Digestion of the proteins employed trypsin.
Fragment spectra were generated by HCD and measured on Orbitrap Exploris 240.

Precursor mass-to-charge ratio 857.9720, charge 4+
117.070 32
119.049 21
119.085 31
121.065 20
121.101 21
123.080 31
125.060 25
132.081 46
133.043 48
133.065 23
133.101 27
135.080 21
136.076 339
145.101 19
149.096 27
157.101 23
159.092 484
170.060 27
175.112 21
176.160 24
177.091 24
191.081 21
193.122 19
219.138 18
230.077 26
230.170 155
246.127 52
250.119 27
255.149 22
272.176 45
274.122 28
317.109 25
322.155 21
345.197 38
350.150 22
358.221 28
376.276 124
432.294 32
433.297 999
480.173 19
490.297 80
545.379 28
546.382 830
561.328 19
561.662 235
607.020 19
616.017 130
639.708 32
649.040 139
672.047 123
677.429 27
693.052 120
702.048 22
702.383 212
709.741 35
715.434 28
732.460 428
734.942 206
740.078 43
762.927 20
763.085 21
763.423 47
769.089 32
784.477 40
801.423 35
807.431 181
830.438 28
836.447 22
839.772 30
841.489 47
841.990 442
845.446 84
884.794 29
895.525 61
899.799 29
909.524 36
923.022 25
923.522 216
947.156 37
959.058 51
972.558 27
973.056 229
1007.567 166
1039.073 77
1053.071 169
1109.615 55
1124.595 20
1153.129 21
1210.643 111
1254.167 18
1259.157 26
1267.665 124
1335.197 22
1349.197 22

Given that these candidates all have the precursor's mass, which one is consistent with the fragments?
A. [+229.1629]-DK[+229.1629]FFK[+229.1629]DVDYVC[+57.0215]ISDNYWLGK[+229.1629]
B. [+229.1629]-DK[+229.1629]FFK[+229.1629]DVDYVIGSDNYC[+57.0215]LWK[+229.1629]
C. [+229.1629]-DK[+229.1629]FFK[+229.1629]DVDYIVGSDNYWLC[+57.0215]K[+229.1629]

[+229.1629]-DK[+229.1629]FFK[+229.1629]DVDYVC[+57.0215]ISDNYWLGK[+229.1629] (A). How many b and y ions match? 29 for A, 12 for B and 10 for C.

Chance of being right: 0.99
Ion assignments: 133.04 is immonium C(cam), 136.08 is immonium Y, 159.09 is immonium W, 230.08 is internal-DN, 230.17 is cleaved tag, 246.13 is internal-C[+57.0215]I-CO, 274.12 is internal-C[+57.0215]I, 317.11 is internal-SDN, 322.16 is internal-YW-CO, 345.20 is b1, 350.15 is internal-YW, 358.22 is y4-NH3^2, 376.28 is y1, 433.30 is y2, 480.17 is internal-SDNY, 490.30 is b6^3, 546.38 is y3, 561.66 is b8^3, 616.02 is b9^3, 649.04 is b10^3, 677.43 is b5^2, 702.38 is b11^3, 715.43 is y4-NH3, 732.46 is y4, 734.94 is b6^2, 740.08 is b12^3, 769.09 is b13^3, 784.48 is b7^2, 807.43 is b14^3, 841.99 is b8^2, 845.45 is b15^3, 895.53 is y5, 899.80 is b16^3, 923.52 is b9^2, 973.06 is b10^2, 1053.07 is b11^2, 1109.62 is b12^2, 1124.60 is y7, 1153.13 is b13^2, 1210.64 is b14^2, 1259.16 is b15-NH3^2, 1267.67 is b15^2, 1349.20 is b16^2